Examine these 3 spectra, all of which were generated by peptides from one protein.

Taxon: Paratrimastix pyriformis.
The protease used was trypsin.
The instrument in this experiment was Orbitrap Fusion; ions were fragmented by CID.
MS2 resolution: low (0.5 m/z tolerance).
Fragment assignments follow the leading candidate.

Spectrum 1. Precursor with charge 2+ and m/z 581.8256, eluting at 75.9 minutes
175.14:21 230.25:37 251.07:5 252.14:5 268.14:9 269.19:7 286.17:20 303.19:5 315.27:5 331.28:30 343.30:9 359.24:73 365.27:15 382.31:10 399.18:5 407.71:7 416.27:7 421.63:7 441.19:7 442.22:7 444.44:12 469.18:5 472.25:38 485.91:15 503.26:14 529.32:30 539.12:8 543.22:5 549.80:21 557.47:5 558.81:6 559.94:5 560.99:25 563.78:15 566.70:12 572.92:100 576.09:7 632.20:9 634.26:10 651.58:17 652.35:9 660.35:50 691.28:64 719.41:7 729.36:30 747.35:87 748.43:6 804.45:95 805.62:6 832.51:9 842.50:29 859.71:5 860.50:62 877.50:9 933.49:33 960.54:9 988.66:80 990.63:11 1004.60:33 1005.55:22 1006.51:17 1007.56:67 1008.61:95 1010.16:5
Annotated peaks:
- 572.92: prec-H2O 2+
- 804.45: y7
- 747.35: b5
- 988.66: b7
- 359.24: b1
- 691.28: y6
- 860.50: b6
- 660.35: b4
- 472.25: b2
- 331.28: a1
- 729.36: b5-H2O
- 529.32: b3
- 842.50: b6-H2O
- 175.14: y1
- 286.17: y2-NH3
- 503.26: y4
- 444.44: a2
- 634.26: y5
- 960.54: a7
- 832.51: a6
- 416.27: y3
- 719.41: a5
- 805.62: y7 M+1
- 748.43: b5 M+1
- 303.19: y2
- 399.18: y3-NH3
Proposed peptide: [TMT6plex]-ELGMSLQR - firm

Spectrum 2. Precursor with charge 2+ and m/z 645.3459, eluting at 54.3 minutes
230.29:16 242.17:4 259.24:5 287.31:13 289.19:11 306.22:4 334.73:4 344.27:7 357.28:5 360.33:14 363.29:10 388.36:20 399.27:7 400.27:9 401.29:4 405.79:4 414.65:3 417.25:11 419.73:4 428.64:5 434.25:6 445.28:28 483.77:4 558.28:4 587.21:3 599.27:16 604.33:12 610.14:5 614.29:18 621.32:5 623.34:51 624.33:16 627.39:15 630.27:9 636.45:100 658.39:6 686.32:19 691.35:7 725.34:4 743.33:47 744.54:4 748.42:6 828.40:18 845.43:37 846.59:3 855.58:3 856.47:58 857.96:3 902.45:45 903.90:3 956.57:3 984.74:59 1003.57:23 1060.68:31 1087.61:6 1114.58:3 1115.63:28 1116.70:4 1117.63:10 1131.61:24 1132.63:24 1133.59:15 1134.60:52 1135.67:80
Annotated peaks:
- 636.45: prec-H2O 2+
- 984.74: b9
- 856.47: b8
- 743.33: b7
- 902.45: y9
- 845.43: y8
- 1115.63: b10
- 445.28: b3
- 1003.57: y10
- 388.36: b2
- 686.32: b6
- 828.40: y8-NH3 or a8
- 599.27: b5
- 360.33: a2
- 287.31: b1
- 604.33: y5
- 417.25: a3
- 289.19: y2-NH3
- 691.35: y6
- 1087.61: a10
- 658.39: a6
- 748.42: y7
- 434.25: y3
- 259.24: a1
- 725.34: b7-H2O
- 1116.70: b10 M+1
- 306.22: y2
- 956.57: a9
- 846.59: y8 M+1
- 587.21: y5-NH3
Proposed peptide: [TMT6plex]-GTGPGSGIQMR - firm

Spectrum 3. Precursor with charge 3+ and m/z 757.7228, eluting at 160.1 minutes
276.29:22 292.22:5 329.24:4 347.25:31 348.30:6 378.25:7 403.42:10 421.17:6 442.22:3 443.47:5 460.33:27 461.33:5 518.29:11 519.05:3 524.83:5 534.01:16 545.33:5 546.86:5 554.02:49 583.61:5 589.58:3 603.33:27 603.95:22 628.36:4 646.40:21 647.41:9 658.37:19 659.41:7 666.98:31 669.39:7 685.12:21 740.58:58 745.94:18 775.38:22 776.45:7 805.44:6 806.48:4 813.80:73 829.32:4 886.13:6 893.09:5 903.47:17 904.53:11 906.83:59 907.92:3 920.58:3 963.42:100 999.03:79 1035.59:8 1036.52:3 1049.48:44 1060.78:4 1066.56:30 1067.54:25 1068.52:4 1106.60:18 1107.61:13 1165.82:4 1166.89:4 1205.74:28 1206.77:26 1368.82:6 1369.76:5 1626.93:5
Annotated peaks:
- 963.42: b14 2+
- 813.80: b12 2+
- 906.83: b13 2+
- 554.02: b8 2+
- 1049.48: b16 2+
- 347.25: y3
- 1066.56: y8
- 1205.74: b9
- 603.33: b9 2+
- 460.33: y4
- 1206.77: b9 M+1
- 1067.54: y8 M+1
- 276.29: y2
- 775.38: y6
- 646.40: y5
- 685.12: b10 2+
- 658.37: b4
- 1106.60: b8
- 903.47: y7
- 534.01: y8 2+
- 1107.61: b8 M+1
- 518.29: b7 2+
- 904.53: y7 M+1
- 403.42: b5 2+
- 647.41: y5 M+1
- 1035.59: b7
- 776.45: y6 M+1
- 659.41: b4 M+1
- 805.44: b5
- 1368.82: b10
- 545.33: b3
- 583.61: y9 2+
- 461.33: y4 M+1
- 1369.76: b10 M+1
- 524.83: y8-H2O 2+
- 628.36: y5-H2O
- 806.48: b5 M+1
- 329.24: y3-H2O
- 442.22: y4-H2O
- 1036.52: b7 M+1
Proposed peptide: [TMT6plex]-SDLLFDDAVYQEWLATR - firm

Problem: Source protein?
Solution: RING-type domain-containing protein (PAPYR_2627, A0ABQ8UUW8).